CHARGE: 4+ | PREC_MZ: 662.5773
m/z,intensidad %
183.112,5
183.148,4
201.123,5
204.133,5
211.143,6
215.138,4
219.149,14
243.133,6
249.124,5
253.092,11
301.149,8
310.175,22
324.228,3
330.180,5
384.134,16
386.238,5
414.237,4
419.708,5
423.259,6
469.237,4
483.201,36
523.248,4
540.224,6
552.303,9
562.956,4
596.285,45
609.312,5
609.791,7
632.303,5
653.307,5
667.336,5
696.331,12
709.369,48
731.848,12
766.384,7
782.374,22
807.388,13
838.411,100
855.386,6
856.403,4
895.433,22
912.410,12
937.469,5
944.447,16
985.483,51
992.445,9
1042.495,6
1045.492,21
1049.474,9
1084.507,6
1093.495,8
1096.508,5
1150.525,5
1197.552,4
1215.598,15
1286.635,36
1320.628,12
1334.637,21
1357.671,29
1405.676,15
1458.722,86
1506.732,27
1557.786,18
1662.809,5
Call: DHMVLLEFVTAAGITHGM(cam)DELYK (moderate, 75%); DHMVLLEFVTAAGITHGMD(cam)ELYK (very weak, 5%); something unlisted (very weak, 20%)
Source protein: Green fluorescent protein (GFP, P42212)
Protein positions: 216-238
Protein's organism: Aequorea victoria
Observed mass: 2646.280 Da
Assigned peaks (best match): 183.11 -> int VT-H2O | 201.12 -> int VT | 215.14 -> int IT | 243.13 -> int LE | 253.09 -> b2+ | 301.15 -> int TAAG | 310.18 -> y2+ | 384.13 -> b3+ | 419.71 -> b7++ | 423.26 -> y3+ | 483.20 -> b4+ | 552.30 -> y4+ | 596.29 -> b5+ | 632.30 -> y10++ | 667.34 -> y5+ | 696.33 -> y12++ | 709.37 -> b6+ | 731.85 -> y13++ | 782.37 -> y14++ | 838.41 -> b7+ | 855.39 -> y6+ | 912.41 -> y7+ | 985.48 -> b8+ | 1049.47 -> y8+ | 1150.53 -> y9+ | 1320.63 -> y11+ | 1662.81 -> y15+

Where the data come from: The sample is from Flavobacterium johnsoniae. Sample details: strain: CJ1827 (streptomycin-resistant derivative of ATCC 17061); material: cell lysate; medium: Casitone Yeast Extract (CYE); extract: anti-GFP co-immunoprecipitation after DSSO cross-linking. Digestion of the proteins employed trypsin. Note that the instrument was Q Exactive Plus. Fragments with a clear isotope pattern were recalculated as singly charged ions.